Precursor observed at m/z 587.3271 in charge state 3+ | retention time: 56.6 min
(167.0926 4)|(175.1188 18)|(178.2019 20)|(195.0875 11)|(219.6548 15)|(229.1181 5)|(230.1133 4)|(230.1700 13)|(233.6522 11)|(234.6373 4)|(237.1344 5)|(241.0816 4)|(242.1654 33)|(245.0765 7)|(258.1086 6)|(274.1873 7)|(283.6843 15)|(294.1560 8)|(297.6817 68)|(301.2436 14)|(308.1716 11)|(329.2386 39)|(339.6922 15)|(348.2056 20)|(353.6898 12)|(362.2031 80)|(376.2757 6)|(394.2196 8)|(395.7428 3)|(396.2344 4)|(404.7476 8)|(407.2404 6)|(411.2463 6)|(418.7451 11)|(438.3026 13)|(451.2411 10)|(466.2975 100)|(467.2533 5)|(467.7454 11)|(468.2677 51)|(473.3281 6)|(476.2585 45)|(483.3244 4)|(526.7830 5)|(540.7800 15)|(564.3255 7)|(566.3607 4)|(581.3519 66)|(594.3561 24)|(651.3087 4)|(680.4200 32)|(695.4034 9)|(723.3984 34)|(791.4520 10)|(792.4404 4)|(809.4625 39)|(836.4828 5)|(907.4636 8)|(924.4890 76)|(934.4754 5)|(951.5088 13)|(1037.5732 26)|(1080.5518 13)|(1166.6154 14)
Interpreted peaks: 175.12: y1, 274.19: y2, 411.25: y3, 468.27: y4, 234.64: y4^2, 581.35: y5, 680.42: y6, 809.46: y7, 924.49: y8, 1037.57: y9, 1166.62: y10, 329.24: b1, 466.30: b2, 233.65: b2^2, 594.36: b3, 297.68: b3^2, 723.40: b4, 362.20: b4^2, 836.48: b5, 418.75: b5^2, 951.51: b6, 476.26: b6^2, 1080.55: b7, 540.78: b7^2, 394.22: y3-NH3, 451.24: y4-NH3, 564.33: y5-NH3, 791.45: y7-H2O, 792.44: y7-NH3, 907.46: y8-NH3, 353.69: b4-NH3^2, 934.48: b6-NH3, 467.25: b6-H2O^2, 467.75: b6-NH3^2, 301.24: a1, 438.30: a2, 566.36: a3, 695.40: a4, 167.09: int(GH-CO), 195.09: int(GH), 229.12: int(ID), 230.11: int(QE-CO), 237.13: int(HV), 245.08: int(DE), 258.11: int(QE), 294.16: int(GHV), 308.17: int(IGH), 407.24: int(VIGH), 230.17: tag ion
Possible peptides:
- [TMT6plex]-VHQEIDEVIGHVR	0.99
Molecular formula: C74[13C]4H127N22[15N]O23
Bonds covered: 12 of 12
From protein: Cytochrome P450 2D26 (Cyp2d26, Q8CIM7)
Protein positions: 334-346
Taxon: Mus musculus
Measured neutral mass: 1758.959 Da
Order not fixed by the main ion series: none

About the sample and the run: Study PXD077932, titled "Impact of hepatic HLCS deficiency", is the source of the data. Derived from Mus musculus. Peptides were generated by digestion with trypsin. Precursors were fragmented using HCD; instrument: Orbitrap Fusion Lumos.